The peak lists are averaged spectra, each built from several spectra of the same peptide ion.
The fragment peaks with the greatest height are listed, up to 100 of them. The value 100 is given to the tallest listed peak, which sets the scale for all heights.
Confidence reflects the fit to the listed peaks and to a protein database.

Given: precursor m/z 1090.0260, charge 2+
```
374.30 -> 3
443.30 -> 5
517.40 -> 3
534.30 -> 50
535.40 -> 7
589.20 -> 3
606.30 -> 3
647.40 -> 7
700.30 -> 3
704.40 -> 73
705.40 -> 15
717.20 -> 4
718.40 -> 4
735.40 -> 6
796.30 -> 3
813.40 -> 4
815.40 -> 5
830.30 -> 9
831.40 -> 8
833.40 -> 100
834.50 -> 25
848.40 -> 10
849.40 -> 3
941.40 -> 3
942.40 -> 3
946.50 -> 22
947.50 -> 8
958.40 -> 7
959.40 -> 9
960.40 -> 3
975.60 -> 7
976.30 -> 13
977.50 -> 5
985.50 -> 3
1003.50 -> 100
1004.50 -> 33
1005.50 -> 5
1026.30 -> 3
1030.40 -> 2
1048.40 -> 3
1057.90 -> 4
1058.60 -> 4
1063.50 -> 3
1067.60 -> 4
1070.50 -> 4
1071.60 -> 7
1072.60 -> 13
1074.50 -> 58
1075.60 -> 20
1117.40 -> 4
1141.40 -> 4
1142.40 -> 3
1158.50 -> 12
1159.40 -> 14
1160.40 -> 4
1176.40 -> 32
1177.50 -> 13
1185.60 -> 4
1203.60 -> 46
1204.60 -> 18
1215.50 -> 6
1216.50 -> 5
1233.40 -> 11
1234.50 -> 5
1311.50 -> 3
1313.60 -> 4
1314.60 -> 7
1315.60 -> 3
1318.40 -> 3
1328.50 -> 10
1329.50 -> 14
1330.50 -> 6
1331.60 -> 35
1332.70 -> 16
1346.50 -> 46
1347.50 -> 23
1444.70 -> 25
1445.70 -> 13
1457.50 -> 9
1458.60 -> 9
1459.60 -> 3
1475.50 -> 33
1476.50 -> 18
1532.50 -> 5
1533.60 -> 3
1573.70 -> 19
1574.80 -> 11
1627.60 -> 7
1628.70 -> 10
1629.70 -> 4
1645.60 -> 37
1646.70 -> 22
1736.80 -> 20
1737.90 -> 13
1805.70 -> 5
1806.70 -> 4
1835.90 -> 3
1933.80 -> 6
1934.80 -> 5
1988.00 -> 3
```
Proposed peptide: TQNVYELQEAGIEGIC(+57.02)QAR, probability 99%
Modifications: carbamidomethylation on C16 | Elemental formula: C91H147N27O33S | Monoisotopic mass: 2178.0375 Da | Intensity explained: 87% | Backbone bonds with an ion: 16 of 18
Explained peaks:
y3+ 374.30
b4+ 443.30
y4+ 534.30
y4+ iso1 535.40
b5-NH3+ 589.20
b5+ 606.30
y5+ 647.40
y6+ 704.40
y6+ iso1 705.40
b6-H2O+ 717.20
b6-NH3+ 718.40
b6+ 735.40
y7-H2O+ 815.40
b7-H2O+ 830.30
y7+ 833.40
y7+ iso1 834.50
b7+ 848.40
b7+ iso1 849.40
y8+ 946.50
y8+ iso1 947.50
b8-H2O+ 958.40
b8-NH3+ 959.40
b8-NH3+ iso1 960.40
y17++ 975.60
b8+ 976.30
y9-H2O+ 985.50
y9+ 1003.50
y9+ iso1 1004.50
y10+ 1074.50
y10+ iso1 1075.60
b10-H2O+ 1158.50
b10+ 1176.40
b10+ iso1 1177.50
y11-H2O+ 1185.60
y11+ 1203.60
y11+ iso1 1204.60
b11-H2O+ 1215.50
b11+ 1233.40
b11+ iso1 1234.50
y12-H2O+ 1313.60
y12-NH3+ 1314.60
y12-NH3+ iso1 1315.60
y12+ 1331.60
y12+ iso1 1332.70
b12+ 1346.50
b12+ iso1 1347.50
y13+ 1444.70
y13+ iso1 1445.70
b13-NH3+ 1458.60
b13-NH3+ iso1 1459.60
b13+ 1475.50
b13+ iso1 1476.50
y14+ 1573.70
y14+ iso1 1574.80
b15-NH3+ 1628.70
b15-NH3+ iso1 1629.70
b15+ 1645.60
b15+ iso1 1646.70
y15+ 1736.80
y15+ iso1 1737.90
b16+ 1805.70
b16+ iso1 1806.70
y16+ 1835.90
b17+ 1933.80
b17+ iso1 1934.80
b18-NH3+ 1988.00

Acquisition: Sample source (organism): Gallus gallus. Frag. method: CID. Fragment m/z values are accurate only to about 0.5.